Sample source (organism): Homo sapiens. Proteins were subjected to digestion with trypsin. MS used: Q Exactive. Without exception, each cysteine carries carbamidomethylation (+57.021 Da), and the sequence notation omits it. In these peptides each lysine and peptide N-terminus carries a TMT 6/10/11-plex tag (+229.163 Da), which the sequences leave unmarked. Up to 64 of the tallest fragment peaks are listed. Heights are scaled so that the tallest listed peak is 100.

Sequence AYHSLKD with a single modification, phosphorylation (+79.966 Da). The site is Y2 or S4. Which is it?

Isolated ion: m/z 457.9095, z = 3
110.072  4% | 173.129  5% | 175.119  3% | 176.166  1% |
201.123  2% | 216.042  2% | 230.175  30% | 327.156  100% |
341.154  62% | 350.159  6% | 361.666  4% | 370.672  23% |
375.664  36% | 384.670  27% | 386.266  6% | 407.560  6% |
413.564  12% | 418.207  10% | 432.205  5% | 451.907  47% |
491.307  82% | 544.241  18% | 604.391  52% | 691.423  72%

Result: site Y2, AY(ph)HSLKD. The signal assigned to b3 2+ at 341.154, b2 at 544.241 and y4 at 691.423 is compatible with Y2 and not with S4.

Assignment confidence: very likely, 90%
Marked peaks:
491.307,y2
604.391,y3
691.423,y4
544.241,b2
341.154,b3 2+
384.670,b4 2+
375.664,b4-H2O 2+
432.205,b5-H2O 2+
451.907,parent-H2O 3+
173.129,internal SL-CO
201.123,internal SL
110.072,imm H
216.042,imm Y(ph)